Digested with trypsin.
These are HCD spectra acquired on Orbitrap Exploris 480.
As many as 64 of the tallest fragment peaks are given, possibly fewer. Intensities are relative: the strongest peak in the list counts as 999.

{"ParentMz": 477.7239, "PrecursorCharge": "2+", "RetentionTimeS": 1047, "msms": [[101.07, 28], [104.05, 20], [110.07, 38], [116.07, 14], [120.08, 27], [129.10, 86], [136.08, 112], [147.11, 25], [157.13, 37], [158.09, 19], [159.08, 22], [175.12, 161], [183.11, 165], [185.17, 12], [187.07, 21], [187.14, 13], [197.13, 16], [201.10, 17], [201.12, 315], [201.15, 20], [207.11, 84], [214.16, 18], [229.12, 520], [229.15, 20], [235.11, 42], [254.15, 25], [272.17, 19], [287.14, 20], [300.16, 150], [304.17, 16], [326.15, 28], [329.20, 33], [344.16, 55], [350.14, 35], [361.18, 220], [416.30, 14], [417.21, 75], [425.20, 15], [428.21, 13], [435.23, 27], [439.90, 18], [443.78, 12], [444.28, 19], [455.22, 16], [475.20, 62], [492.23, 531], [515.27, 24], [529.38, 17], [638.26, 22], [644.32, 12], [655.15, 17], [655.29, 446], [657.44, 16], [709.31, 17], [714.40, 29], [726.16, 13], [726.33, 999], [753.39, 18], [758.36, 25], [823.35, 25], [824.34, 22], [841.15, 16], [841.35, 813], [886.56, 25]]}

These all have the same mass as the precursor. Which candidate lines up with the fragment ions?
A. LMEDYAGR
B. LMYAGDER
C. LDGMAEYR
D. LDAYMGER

Choice D, LDAYMGER. Matched b and y ion counts: 2 for A, 3 for B, 4 for C and 9 for D.

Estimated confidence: firm
Fragment annotation: imm(M) 104.05; imm(Y) 136.08; y1-NH3 158.09; int(DA-CO) 159.08; y1 175.12; int(DA) 187.07; a2 201.12; int(AY-CO) 207.11; b2 229.12; int(AY) 235.11; b3 300.16; y2 304.17; y3-NH3 344.16; int(DAY) 350.14; y3 361.18; y4-NH3 475.20; y4 492.23; y5-NH3 638.26; y5 655.29; y6 726.33; y7-H2O 823.35; y7-NH3 824.34; y7 841.35